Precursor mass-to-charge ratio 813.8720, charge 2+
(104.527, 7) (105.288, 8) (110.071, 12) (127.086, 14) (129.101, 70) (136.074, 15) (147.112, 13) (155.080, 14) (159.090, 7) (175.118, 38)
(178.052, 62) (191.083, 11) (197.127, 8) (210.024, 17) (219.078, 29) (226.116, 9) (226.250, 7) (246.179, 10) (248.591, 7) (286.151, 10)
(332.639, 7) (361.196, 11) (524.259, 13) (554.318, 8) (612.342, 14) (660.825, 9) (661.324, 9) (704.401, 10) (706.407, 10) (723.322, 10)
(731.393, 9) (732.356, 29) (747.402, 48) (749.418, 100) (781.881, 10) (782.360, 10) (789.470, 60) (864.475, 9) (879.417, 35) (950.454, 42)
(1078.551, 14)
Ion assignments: 361.196 = y2 +RW, 524.259 = y3 +Y, 661.324 = y4 +H, 732.356 = y5 +A, 879.417 = y6 +F, 950.454 = y7 +A, 1078.551 = y8 +K, 219.078 = b2 +M[Oxidation]A, 155.080 = b2-CH4SO, 191.083 = a2, 110.071 = imm(H), 136.074 = imm(Y), 159.090 = imm(W)
Candidates, best first:
  M[Oxidation]AESNKAFAHYRW (prob. 99%)
Mods: oxidation on M1
Formula: C73H103N21O20S
Precursor mass error: -7.0 ppm
Bonds covered: 8 of 12
Taxon: Streptomyces coelicolor

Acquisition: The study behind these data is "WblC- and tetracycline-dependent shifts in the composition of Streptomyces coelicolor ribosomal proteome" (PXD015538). Sample from Streptomyces coelicolor A3(2). Experimental condition: strain: A3(2); material: 70S ribosome fraction; genotype: wblC deletion mutant; treatment: tetracycline; dose: 0.25 µg/ml; time: 2 h. The peptides result from digestion with trypsin. These are HCD spectra acquired on Q Exactive.